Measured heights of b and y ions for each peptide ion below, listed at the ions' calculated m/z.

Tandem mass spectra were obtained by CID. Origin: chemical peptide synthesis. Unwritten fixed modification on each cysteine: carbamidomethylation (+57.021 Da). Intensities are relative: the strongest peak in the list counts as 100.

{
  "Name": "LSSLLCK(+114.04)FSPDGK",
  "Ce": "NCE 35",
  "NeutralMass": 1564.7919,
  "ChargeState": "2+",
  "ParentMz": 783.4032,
  "peakList": [[1052.48, 100, "y8"], [416.21, 71, "y4"], [503.25, 67, "y5"], [1150.59, 59, "b9"], [683.35, 53, "y11^2+"], [650.31, 51, "y6"], [1165.57, 49, "y9"], [1063.56, 47, "b8"], [892.45, 37, "y7"], [726.86, 36, "y12^2+"], [916.49, 26, "b7"], [639.83, 22, "y10^2+"], [1362.67, 20, "b11"], [674.35, 19, "b6"], [583.29, 18, "y9^2+"], [319.16, 9, "y3"], [401.24, 9, "b4"], [514.32, 9, "b5"], [1419.69, 8, "b12"], [288.16, 7, "b3"], [526.75, 7, "y8^2+"], [1278.65, 6, "y10"], [446.73, 5, "y7^2+"], [1365.68, 5, "y11"], [532.28, 3, "b8^2+"], [710.35, 3, "b12^2+"], [1247.65, 3, "b10"]]
}

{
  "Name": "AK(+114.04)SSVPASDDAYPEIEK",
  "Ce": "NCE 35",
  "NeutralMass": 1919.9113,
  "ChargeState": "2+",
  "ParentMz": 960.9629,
  "peakList": [[1334.61, 100, "y12"], [587.31, 29, "b5"], [615.33, 20, "y5"], [1306.59, 17, "b12"], [1607.74, 11, "y15"], [849.44, 5, "y7"], [1520.71, 5, "y14"], [778.40, 4, "y6"], [1166.52, 4, "y10"], [1433.68, 4, "y13"], [314.18, 3, "b2"], [401.21, 3, "b3"], [1143.53, 3, "b11"], [755.40, 2, "b7"], [1072.49, 2, "b10"], [1079.49, 2, "y9"], [1237.56, 2, "y11"], [1645.77, 2, "b15"], [389.24, 1, "y3"], [842.44, 1, "b8"], [925.44, 1, "y16^2+"], [1532.69, 1, "b14"]]
}

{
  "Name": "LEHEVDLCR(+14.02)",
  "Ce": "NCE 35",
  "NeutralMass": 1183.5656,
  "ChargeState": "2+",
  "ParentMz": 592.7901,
  "peakList": [[471.73, 100, "y7^2+"], [676.34, 23, "y5"], [805.39, 21, "y6"], [577.28, 14, "y4"], [509.24, 11, "b4"], [462.25, 10, "y3"], [380.19, 8, "b3"], [536.25, 7, "y8^2+"], [608.30, 7, "b5"], [723.33, 5, "b6"], [942.45, 5, "y7"], [362.17, 3, "b6^2+"], [189.13, 2, "y1"], [304.66, 2, "b5^2+"], [349.17, 2, "y2"], [836.41, 2, "b7"], [996.45, 2, "b8"], [243.13, 1, "b2"]]
}

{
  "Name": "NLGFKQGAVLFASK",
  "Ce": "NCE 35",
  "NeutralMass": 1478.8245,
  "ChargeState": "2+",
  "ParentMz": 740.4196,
  "peakList": [[683.40, 100, "y13^2+"], [792.46, 76, "y8"], [920.52, 55, "y9"], [560.32, 45, "b5"], [565.33, 41, "y5"], [452.25, 39, "y4"], [688.38, 39, "b6"], [915.50, 27, "b9"], [1028.59, 23, "b10"], [664.40, 22, "y6"], [1175.66, 21, "b11"], [305.18, 18, "y3"], [816.44, 15, "b8"], [1246.69, 14, "b12"], [1333.73, 11, "b13"], [598.35, 9, "y11^2+"], [667.37, 8, "b13^2+"], [626.86, 7, "y12^2+"], [234.14, 6, "y2"], [524.81, 4, "y10^2+"], [588.33, 4, "b11^2+"], [623.85, 4, "b12^2+"], [373.20, 3, "b7^2+"], [458.26, 3, "b9^2+"], [1252.70, 3, "y12"], [396.73, 2, "y8^2+"], [432.22, 2, "b4"], [735.44, 2, "y7"], [745.40, 2, "b7"], [285.16, 1, "b3"], [408.72, 1, "b8^2+"], [460.76, 1, "y9^2+"], [514.80, 1, "b10^2+"], [1048.61, 1, "y10"]]
}

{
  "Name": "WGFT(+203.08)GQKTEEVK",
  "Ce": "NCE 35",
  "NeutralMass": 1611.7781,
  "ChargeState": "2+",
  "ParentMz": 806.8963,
  "peakList": [[1367.61, 100, "b10"], [918.49, 85, "y8"], [246.18, 70, "y2"], [605.31, 65, "y5"], [733.41, 45, "y6"], [391.18, 38, "b3"], [685.35, 38, "y10^2+"], [713.86, 38, "y11^2+"], [504.27, 35, "y4"], [375.22, 34, "y3"], [695.30, 32, "b4"], [880.38, 32, "b6"], [1238.57, 31, "b9"], [684.31, 28, "b10^2+"], [1466.68, 27, "b11"], [1008.48, 23, "b7"], [1109.53, 23, "b8"], [1222.62, 21, "y9"], [861.47, 15, "y7"], [752.33, 11, "b5"], [244.11, 9, "b2"], [1426.71, 9, "y11"], [555.27, 8, "b8^2+"], [1369.68, 7, "y10"], [619.79, 6, "b9^2+"], [431.24, 3, "y7^2+"], [367.21, 2, "y6^2+"]]
}

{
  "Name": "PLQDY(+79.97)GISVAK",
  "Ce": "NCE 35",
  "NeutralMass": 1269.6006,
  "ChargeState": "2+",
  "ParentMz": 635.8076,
  "peakList": [[817.39, 100, "y7"], [932.41, 79, "y8"], [454.23, 68, "b4"], [404.25, 42, "y4"], [587.28, 38, "y10^2+"], [530.74, 30, "y9^2+"], [339.20, 22, "b3"], [867.36, 22, "b7"], [574.36, 21, "y6"], [218.15, 18, "y2"], [211.14, 15, "b2"], [1173.56, 12, "y10"], [317.22, 9, "y3"], [1060.47, 9, "y9"], [1124.50, 9, "b10"], [954.40, 8, "b8"], [697.26, 7, "b5"], [754.28, 7, "b6"], [1053.47, 6, "b9"], [517.33, 5, "y5"]]
}

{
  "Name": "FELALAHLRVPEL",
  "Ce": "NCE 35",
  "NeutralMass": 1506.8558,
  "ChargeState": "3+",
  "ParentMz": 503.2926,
  "peakList": [[616.38, 100, "y11^2+"], [277.12, 11, "b2"], [559.84, 8, "y10^2+"], [680.90, 7, "y12^2+"], [688.89, 7, "b12^2+"], [524.32, 3, "y9^2+"], [358.20, 2, "y3"], [432.26, 2, "y7^2+"], [467.78, 2, "y8^2+"], [726.45, 2, "y6"], [390.20, 1, "b3"]]
}

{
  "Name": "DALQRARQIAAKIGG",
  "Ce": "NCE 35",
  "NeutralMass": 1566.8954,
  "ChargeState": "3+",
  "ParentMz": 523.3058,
  "peakList": [[661.89, 100, "b12^2+"], [718.43, 25, "b13^2+"], [470.26, 24, "b8^2+"], [597.84, 22, "b11^2+"], [562.32, 13, "b10^2+"], [691.42, 11, "y13^2+"], [584.32, 6, "b5"], [246.14, 5, "y3"], [406.23, 5, "b7^2+"], [492.80, 5, "y10^2+"], [445.28, 4, "y5"], [457.28, 4, "y9^2+"], [655.35, 4, "b6"], [328.18, 2, "b6^2+"], [374.24, 2, "y4"], [570.85, 2, "y11^2+"], [629.40, 2, "y7"], [634.88, 2, "y12^2+"], [187.07, 1, "b2"], [516.31, 1, "y6"], [757.46, 1, "y8"]]
}

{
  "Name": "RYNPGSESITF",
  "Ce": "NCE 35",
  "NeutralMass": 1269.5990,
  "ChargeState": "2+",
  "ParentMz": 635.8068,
  "peakList": [[553.27, 100, "b10^2+"], [1004.48, 53, "b9"], [267.13, 30, "y2"], [434.21, 23, "b3"], [837.40, 18, "y8"], [804.36, 8, "b7"], [502.74, 6, "b9^2+"], [891.40, 5, "b8"], [1105.53, 5, "b10"], [467.25, 3, "y4"], [531.27, 3, "b4"], [588.29, 3, "b5"], [675.32, 3, "b6"], [446.20, 2, "b8^2+"], [596.29, 2, "y5"], [951.44, 2, "y9"], [320.17, 1, "b2"], [380.22, 1, "y3"], [683.32, 1, "y6"]]
}

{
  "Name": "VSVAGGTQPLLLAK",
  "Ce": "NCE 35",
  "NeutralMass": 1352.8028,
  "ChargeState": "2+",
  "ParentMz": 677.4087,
  "peakList": [[997.60, 100, "y10"], [654.45, 70, "y6"], [1068.64, 47, "y11"], [940.58, 43, "y9"], [331.23, 41, "y3"], [584.36, 38, "y12^2+"], [1136.67, 33, "b12"], [1023.58, 31, "b11"], [782.51, 22, "y7"], [883.56, 22, "y8"], [218.15, 18, "y2"], [357.21, 16, "b4"], [700.36, 16, "b8"], [444.32, 14, "y4"], [534.82, 11, "y11^2+"], [627.87, 11, "y13^2+"], [1207.70, 10, "b13"], [910.50, 9, "b10"], [286.18, 7, "b3"], [572.30, 6, "b7"], [414.23, 4, "b5"], [471.26, 3, "b6"], [1167.71, 3, "y12"], [499.31, 2, "y10^2+"], [470.79, 1, "y9^2+"], [557.40, 1, "y5"]]
}

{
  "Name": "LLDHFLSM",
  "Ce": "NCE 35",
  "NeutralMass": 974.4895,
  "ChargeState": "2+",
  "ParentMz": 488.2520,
  "peakList": [[739.41, 100, "b6"], [826.45, 71, "b7"], [479.26, 63, "b4"], [237.09, 59, "y2"], [749.33, 25, "y6"], [150.06, 20, "y1"], [413.73, 10, "b7^2+"], [227.18, 8, "b2"], [626.33, 6, "b5"], [313.67, 3, "b5^2+"], [862.41, 3, "y7"], [342.20, 2, "b3"], [350.17, 2, "y3"], [370.21, 2, "b6^2+"], [431.71, 1, "y7^2+"], [634.30, 1, "y5"]]
}